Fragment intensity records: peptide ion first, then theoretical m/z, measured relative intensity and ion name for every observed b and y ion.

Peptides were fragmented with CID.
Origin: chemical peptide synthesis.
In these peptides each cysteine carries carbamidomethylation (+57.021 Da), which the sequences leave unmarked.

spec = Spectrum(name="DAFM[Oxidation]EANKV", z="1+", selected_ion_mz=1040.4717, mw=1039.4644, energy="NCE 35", data=[
    (334.140, 72, "b3"),
    (360.224, 176, "y3"),
    (431.261, 325, "y4"),
    (481.175, 192, "b4"),
    (560.304, 224, "y5"),
    (610.218, 362, "b5"),
    (681.255, 784, "b6"),
    (707.339, 308, "y6"),
    (795.298, 461, "b7"),
    (854.408, 333, "y7"),
    (923.393, 248, "b8"),
    (925.445, 1000, "y8")
])

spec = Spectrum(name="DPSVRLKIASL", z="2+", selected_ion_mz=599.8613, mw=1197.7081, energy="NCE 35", data=[
    (213.087, 4, "b2"),
    (219.134, 11, "y2"),
    (290.171, 5, "y3"),
    (300.119, 1, "b3"),
    (322.721, 1, "y6++"),
    (399.187, 1, "b4"),
    (403.255, 8, "y4"),
    (450.305, 2, "y8++"),
    (455.279, 8, "b8++"),
    (490.798, 25, "b9++"),
    (493.821, 21, "y9++"),
    (531.350, 13, "y5"),
    (534.314, 33, "b10++"),
    (542.348, 1000, "y10++"),
    (555.289, 5, "b5"),
    (644.434, 4, "y6"),
    (668.373, 5, "b6"),
    (796.468, 16, "b7"),
    (800.535, 6, "y7"),
    (899.604, 1, "y8"),
    (909.552, 12, "b8"),
    (980.589, 6, "b9"),
    (986.636, 2, "y9"),
    (1067.621, 2, "b10"),
    (1083.688, 1, "y10")
])

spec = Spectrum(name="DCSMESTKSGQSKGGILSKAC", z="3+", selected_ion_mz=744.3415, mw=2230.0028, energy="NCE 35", data=[
    (233.110, 1, "y4++"),
    (250.086, 83, "y2"),
    (276.065, 101, "b2"),
    (346.194, 29, "y6++"),
    (363.097, 105, "b3"),
    (378.181, 84, "y3"),
    (403.215, 8, "y8++"),
    (465.213, 149, "y4"),
    (467.263, 70, "y9++"),
    (470.181, 17, "b8++"),
    (494.137, 29, "b4"),
    (510.779, 72, "y10++"),
    (542.208, 11, "b10++"),
    (574.808, 22, "y11++"),
    (578.297, 245, "y5"),
    (603.319, 97, "y12++"),
    (606.237, 38, "b11++"),
    (623.180, 140, "b5"),
    (646.835, 410, "y13++"),
    (649.753, 23, "b12++"),
    (691.381, 182, "y6"),
    (710.212, 51, "b6"),
    (710.882, 226, "y14++"),
    (713.800, 156, "b13++"),
    (748.402, 30, "y7"),
    (761.406, 160, "y15++"),
    (804.922, 450, "y16++"),
    (805.424, 977, "y8"),
    (811.260, 71, "b7"),
    (827.364, 95, "b16++"),
    (869.444, 641, "y17++"),
    (883.906, 71, "b17++"),
    (927.422, 118, "b18++"),
    (933.519, 163, "y9"),
    (934.964, 366, "y18++"),
    (939.355, 34, "b8"),
    (978.480, 1000, "y19++"),
    (991.470, 457, "b19++"),
    (1020.551, 64, "y10"),
    (1026.988, 203, "b20++"),
    (1058.495, 13, "y20++"),
    (1083.408, 23, "b10"),
    (1148.609, 5, "y11"),
    (1205.631, 26, "y12"),
    (1211.467, 69, "b11"),
    (1292.663, 37, "y13"),
    (1298.499, 52, "b12"),
    (1420.758, 3, "y14"),
    (1426.594, 10, "b13"),
    (1483.615, 1, "b14"),
    (1540.637, 1, "b15"),
    (1653.721, 2, "b16"),
    (1737.880, 1, "y17"),
    (1766.805, 1, "b17")
])

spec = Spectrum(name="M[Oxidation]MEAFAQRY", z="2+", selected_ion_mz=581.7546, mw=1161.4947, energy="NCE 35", data=[
    (182.081, 18, "y1"),
    (269.143, 14, "y4++"),
    (279.083, 345, "b2"),
    (338.182, 271, "y2"),
    (378.195, 2, "y6++"),
    (408.126, 471, "b3"),
    (442.717, 11, "y7++"),
    (466.241, 345, "y3"),
    (479.163, 302, "b4"),
    (491.218, 1000, "b8++"),
    (508.237, 13, "y8++"),
    (537.278, 731, "y4"),
    (626.231, 212, "b5"),
    (684.346, 685, "y5"),
    (697.268, 150, "b6"),
    (755.383, 731, "y6"),
    (825.327, 121, "b7"),
    (884.426, 497, "y7"),
    (981.428, 23, "b8"),
    (1015.467, 33, "y8")
])

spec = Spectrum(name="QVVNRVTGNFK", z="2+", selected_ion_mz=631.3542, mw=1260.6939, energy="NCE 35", data=[
    (228.134, 212, "b2"),
    (294.181, 639, "y2"),
    (299.177, 18, "b5++"),
    (327.203, 87, "b3"),
    (333.184, 3, "y6++"),
    (348.711, 23, "b6++"),
    (399.235, 121, "b7++"),
    (408.224, 151, "y3"),
    (411.235, 10, "y7++"),
    (427.746, 56, "b8++"),
    (441.246, 44, "b4"),
    (465.246, 870, "y4"),
    (468.257, 137, "y8++"),
    (484.767, 251, "b9++"),
    (517.791, 475, "y9++"),
    (558.301, 768, "b10++"),
    (566.293, 969, "y5"),
    (567.325, 708, "y10++"),
    (597.347, 357, "b5"),
    (665.362, 289, "y6"),
    (696.415, 564, "b6"),
    (797.463, 708, "b7"),
    (821.463, 161, "y7"),
    (854.484, 271, "b8"),
    (935.506, 517, "y8"),
    (968.527, 708, "b9"),
    (1034.574, 1000, "y9"),
    (1115.596, 812, "b10"),
    (1133.643, 356, "y10")
])

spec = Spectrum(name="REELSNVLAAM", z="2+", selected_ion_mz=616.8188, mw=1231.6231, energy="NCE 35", data=[
    (221.095, 75, "y2"),
    (286.151, 2, "b2"),
    (292.133, 31, "y3"),
    (308.158, 6, "b5++"),
    (365.180, 2, "b6++"),
    (405.217, 54, "y4"),
    (414.714, 19, "b7++"),
    (415.194, 19, "b3"),
    (471.256, 91, "b8++"),
    (504.285, 13, "y5"),
    (506.775, 590, "b9++"),
    (528.278, 56, "b4"),
    (542.293, 1000, "b10++"),
    (705.360, 9, "y7"),
    (729.353, 14, "b6"),
    (818.444, 4, "y8"),
    (828.421, 99, "b7"),
    (941.505, 95, "b8"),
    (947.487, 1, "y9"),
    (1012.542, 195, "b9"),
    (1083.579, 50, "b10")
])